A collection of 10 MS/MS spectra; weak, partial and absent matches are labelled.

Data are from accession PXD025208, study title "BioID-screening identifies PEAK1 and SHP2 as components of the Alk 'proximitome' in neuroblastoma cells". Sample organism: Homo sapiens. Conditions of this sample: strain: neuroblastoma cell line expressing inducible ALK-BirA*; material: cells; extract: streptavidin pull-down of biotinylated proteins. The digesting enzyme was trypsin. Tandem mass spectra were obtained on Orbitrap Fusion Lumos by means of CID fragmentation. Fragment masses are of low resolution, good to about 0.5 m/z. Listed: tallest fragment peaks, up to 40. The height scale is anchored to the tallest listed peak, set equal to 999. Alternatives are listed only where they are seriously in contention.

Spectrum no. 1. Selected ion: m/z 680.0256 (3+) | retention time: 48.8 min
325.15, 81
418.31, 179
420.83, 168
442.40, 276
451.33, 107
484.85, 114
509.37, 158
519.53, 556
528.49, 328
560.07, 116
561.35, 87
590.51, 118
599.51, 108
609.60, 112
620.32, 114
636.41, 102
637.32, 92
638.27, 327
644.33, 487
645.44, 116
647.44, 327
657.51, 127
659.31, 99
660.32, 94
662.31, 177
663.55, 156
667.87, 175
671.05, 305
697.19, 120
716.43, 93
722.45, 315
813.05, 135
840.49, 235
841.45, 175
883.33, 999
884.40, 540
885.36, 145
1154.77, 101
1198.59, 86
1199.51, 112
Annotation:
y5	657.51
y7 +PE	883.33
y7++	442.40
y10++ +QSV	599.51
y12++ +PV	697.19
b1 +[+304.2071]-I	418.31
b3 +PE	644.33
b5 +PV	840.49
b8 +QSV	1154.77
y10-H2O++	590.51
b7-H2O++	519.53
b7++ or y4	528.49
b3 iso1	645.44
y7 iso1	884.40
Potential peptides:
1. [+304.2071]-IPEPVQSVPEEESHR picked at isotope +1 - 90%
Taxon: Homo sapiens

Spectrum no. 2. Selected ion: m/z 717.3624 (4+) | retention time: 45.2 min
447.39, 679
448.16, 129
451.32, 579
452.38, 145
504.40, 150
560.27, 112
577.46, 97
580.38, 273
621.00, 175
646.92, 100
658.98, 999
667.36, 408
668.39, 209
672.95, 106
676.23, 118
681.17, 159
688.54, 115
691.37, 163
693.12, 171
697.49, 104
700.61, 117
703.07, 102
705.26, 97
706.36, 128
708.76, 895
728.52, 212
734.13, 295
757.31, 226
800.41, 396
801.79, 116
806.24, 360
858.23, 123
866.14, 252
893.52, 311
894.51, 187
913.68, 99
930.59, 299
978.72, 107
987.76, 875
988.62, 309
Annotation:
y1 +K[+304.2071]	451.32
y2 +E	580.38
y3 +S	667.36
y5 +PE	893.52
y5++	447.39
y6++ +N	504.40
y11++	800.41
b12++	801.79
b13++ +Q	866.14
b15++ +EN	987.76
b15+++	658.98
b19+++	806.24
b14++ or a6	930.59
precursor-H3PO4++++	693.12
y1 iso1	452.38
y3 iso1	668.39
y5 iso1	894.51
Potential peptides:
1. [+304.2071]-RSSLPLDHGS[+79.9663]PAQENPESEK[+304.2071] - 65%
2. [+304.2071]-RSS[+79.9663]LPLDHGSPAQENPESEK[+304.2071] - 5%
3. [+304.2071]-RS[+79.9663]SLPLDHGSPAQENPESEK[+304.2071] - 5%

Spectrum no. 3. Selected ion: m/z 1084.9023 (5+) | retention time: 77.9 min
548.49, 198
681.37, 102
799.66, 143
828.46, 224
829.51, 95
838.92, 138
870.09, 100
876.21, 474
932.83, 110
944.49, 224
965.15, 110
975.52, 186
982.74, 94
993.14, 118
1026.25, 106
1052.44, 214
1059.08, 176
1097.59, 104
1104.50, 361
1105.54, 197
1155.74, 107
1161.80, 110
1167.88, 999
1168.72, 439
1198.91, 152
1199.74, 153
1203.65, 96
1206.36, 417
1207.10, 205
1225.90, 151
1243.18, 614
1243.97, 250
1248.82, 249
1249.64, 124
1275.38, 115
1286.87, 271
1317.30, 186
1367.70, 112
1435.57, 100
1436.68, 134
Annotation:
y8++	799.66
y16++	1225.90
y19+++ +SHR	944.49
y20+++ +D	982.74
y25+++	1167.88
y26+++ +D	1206.36
y27+++ +Q	1248.82
y30+++ +DQL	1367.70
b4	681.37
b5 +F	828.46
b6 +F	975.52
b7 +E	1104.50
b10 +SED	1435.57
b25+++	1052.44
y4++ or b3-H2O	548.49
b5 iso1	829.51
b7 iso1	1105.54
Potential peptides:
1. [+304.2071]-SSSDFFESEDQLQDPDDLDDSHRPSVC[+45.9877]SMSDLEMEPDK[+304.2071]K[+304.2071] picked at isotope +1 - 90%
Taxon: Homo sapiens

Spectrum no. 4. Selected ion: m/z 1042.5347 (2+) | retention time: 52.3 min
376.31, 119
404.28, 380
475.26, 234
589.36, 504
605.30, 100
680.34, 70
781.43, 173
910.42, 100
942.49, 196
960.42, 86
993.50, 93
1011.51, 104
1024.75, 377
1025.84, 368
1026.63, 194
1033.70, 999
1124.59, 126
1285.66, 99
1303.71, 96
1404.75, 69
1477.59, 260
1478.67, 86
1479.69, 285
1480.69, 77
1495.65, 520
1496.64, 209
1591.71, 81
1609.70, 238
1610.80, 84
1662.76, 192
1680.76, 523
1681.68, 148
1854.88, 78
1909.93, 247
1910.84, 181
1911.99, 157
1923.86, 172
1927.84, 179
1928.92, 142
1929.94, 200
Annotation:
y5	680.34
y6 +T	781.43
y7 +E	910.42
y8 +T	1011.51
y9 +L	1124.59
y13	1495.65
y14 +N	1609.70
y15 +A	1680.76
b1 +[+304.2071]-V	404.28
b2 +A	475.26
b3 +N	589.36
b7	960.42
b10 +LTE	1303.71
b11 +T	1404.75
b15	1909.93
y8-H2O	993.50
y13-H2O	1477.59
y14-H2O	1591.71
y15-H2O	1662.76
b7-H2O	942.49
b10-H2O	1285.66
a1	376.31
precursor-H2O++	1033.70
y13 iso1	1496.64
y14 iso1	1610.80
y15 iso1	1681.68
b15 iso1	1910.84
Potential peptides:
1. [+304.2071]-VANP[+15.9949]SGNLTETYVQDR - 70%

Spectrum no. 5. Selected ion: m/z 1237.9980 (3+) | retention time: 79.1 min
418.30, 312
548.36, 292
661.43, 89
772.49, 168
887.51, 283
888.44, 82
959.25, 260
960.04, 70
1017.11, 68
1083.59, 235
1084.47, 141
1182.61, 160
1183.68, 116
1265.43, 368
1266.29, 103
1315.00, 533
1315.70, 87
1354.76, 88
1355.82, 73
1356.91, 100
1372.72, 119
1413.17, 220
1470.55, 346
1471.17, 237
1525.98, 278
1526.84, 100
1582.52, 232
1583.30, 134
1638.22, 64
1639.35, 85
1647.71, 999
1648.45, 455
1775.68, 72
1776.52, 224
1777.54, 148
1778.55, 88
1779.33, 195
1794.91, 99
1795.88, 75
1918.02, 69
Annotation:
y2 +PK[+304.2071]	548.36
y3 +L	661.43
y5 +PE	887.51
y14	1918.02
y15++ +D	1017.11
y20++	1265.43
y21++ +V	1315.00
y22++ +D	1372.72
y24++ +PV	1470.55
y27++ +PEQ	1647.71
b1 +[+304.2071]-L	418.30
b4 +PEQ	772.49
b7 +PVD	1083.59
b8 +V	1182.61
b14	1794.91
b22++	1356.91
b23++ or y23-H2O++	1413.17
y25-H2O++ or b25++	1525.98
y5 iso1	888.44
b7 iso1	1084.47
b8 iso1	1183.68
b14 iso1	1795.88
Potential peptides:
1. [+304.2071]-LPEQPVDVPSEIADSSMTRPQ[+0.9840]ELPELPK[+304.2071] - 35%

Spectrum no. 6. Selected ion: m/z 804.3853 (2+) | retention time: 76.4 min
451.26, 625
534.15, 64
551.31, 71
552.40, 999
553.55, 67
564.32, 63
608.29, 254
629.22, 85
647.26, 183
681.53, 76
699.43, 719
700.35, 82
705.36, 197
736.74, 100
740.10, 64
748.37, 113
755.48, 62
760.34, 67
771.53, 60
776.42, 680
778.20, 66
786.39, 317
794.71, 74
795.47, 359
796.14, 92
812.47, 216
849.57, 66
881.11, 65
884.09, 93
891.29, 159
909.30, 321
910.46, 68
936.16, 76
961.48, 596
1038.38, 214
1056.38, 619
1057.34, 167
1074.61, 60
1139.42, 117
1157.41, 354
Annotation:
y1 +K[+304.2071]	451.26
y2 +T	552.40
y3 +F	699.43
y4 +L	812.47
y5 +C[+45.9877]	961.48
y6 +I	1074.61
b5	534.15
b6 +I	647.26
b7 +C[+45.9877]	796.14
b8 +L	909.30
b9 +F	1056.38
b10 +T	1157.41
y3-H2O	681.53
b6-H2O	629.22
b7-H2O	778.20
b8-H2O	891.29
b9-H2O	1038.38
b10-H2O	1139.42
precursor-H2O++	795.47
y2 iso1	553.55
y3 iso1	700.35
b8 iso1	910.46
b9 iso1	1057.34
Potential peptides:
1. SDSEDIC[+45.9877]LFTK[+304.2071] - 99%
Taxon: Homo sapiens

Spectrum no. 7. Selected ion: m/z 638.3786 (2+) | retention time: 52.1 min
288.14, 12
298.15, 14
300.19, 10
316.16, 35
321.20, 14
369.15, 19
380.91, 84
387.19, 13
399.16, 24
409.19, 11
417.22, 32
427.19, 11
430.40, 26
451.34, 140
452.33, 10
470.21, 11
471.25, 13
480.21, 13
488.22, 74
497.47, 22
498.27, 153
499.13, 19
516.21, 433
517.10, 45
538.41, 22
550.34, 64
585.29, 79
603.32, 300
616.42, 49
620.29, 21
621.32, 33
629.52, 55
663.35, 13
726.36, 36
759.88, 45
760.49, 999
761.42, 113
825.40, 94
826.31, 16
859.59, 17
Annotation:
y1 +K[+304.2071]	451.34
y2 +V	550.34
y4 +PI	760.49
y4++	380.91
y5++ +V	430.40
y7++ +SE	538.41
y8++ +E	603.32
b4	417.22
b5 +V	516.21
b7 +PI	726.36
b8 +V	825.40
b4-H2O	399.16
b5-H2O	498.27
a5	488.22
a6	585.29
precursor-H2O++	629.52
y1 iso1	452.33
b5-H2O iso1	499.13
b5 iso1	517.10
y4 iso1	761.42
b8 iso1	826.31
Potential peptides:
1. AESEVPIVK[+304.2071] - 99%

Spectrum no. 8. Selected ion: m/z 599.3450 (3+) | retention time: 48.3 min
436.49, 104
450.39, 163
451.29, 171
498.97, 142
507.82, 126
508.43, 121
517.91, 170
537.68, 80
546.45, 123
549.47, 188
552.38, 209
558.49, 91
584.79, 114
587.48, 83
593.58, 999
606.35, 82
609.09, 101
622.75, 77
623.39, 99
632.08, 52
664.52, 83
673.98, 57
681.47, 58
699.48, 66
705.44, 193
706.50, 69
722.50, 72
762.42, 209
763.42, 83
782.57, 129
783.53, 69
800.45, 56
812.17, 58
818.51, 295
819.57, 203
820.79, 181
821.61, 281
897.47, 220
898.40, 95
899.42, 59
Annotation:
y1 +K[+304.2071]	451.29
y2 +T	552.38
y3 +F	699.48
y4 +T[-18.0106]	782.57
y5 +D	897.47
y6++ +H	517.91
y7++ +G	546.45
b3 +[+304.2071]-STL	606.35
b4 +V	705.44
b5 +G	762.42
b6++ +H	450.39
b7++ +D	507.82
b8++ +T[-18.0106]	549.47
b9++ +F	622.75
y3-H2O	681.47
b7-H2O++	498.97
b10-H2O++	664.52
precursor-H2O+++	593.58
b4 iso1	706.50
b5 iso1	763.42
y4 iso1	783.53
y5 iso1	898.40
Potential peptides:
1. [+304.2071]-STLVGHDT[-18.0106]FTK[+304.2071] - 45%
2. [+304.2071]-STLVGHD[-18.0106]TFTK[+304.2071] - 40%
Taxon: Streptomyces avidinii

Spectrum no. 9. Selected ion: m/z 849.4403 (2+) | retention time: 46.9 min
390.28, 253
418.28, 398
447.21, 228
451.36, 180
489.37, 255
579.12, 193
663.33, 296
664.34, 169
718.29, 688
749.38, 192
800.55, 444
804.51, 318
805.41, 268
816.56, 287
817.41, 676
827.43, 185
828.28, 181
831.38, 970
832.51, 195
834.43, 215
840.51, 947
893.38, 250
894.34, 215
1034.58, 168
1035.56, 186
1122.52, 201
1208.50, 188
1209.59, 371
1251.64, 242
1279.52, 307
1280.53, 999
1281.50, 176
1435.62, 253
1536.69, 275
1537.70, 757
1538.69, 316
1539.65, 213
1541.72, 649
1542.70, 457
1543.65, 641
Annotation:
y4	447.21
y6 +SE	663.33
y8 +TE	893.38
y11 +SVE	1208.50
y12 +A	1279.52
b1 +[+304.2071]-I	418.28
b2 +A	489.37
b5 +SVE	804.51
b7 +TE	1034.58
a1 or y3	390.28
y6 iso1	664.34
Potential peptides:
1. [+304.2071]-IASVETESEGSQR picked at isotope +1 - 99%
Taxon: Homo sapiens

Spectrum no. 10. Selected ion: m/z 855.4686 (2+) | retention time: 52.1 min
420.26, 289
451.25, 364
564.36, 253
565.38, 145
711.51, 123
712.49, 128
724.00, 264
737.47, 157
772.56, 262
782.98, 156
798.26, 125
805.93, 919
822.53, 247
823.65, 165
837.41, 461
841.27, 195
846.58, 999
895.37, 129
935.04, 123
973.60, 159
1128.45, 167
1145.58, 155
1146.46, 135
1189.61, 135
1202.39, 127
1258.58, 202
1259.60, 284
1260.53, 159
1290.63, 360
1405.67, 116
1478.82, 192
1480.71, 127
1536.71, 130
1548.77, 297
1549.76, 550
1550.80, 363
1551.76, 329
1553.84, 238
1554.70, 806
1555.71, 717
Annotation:
y1 +K[+304.2071]	451.25
y2 +L	564.36
y3 +F	711.51
y4 +S	798.26
b1 +[+304.2071]-D	420.26
b4 +TSE	737.47
b8	1145.58
b9 +L	1258.58
b8 iso1	1146.46
Potential peptides:
1. [+304.2071]-DTSESSSFLK[+304.2071] picked at isotope +1 - 99%
Taxon: Homo sapiens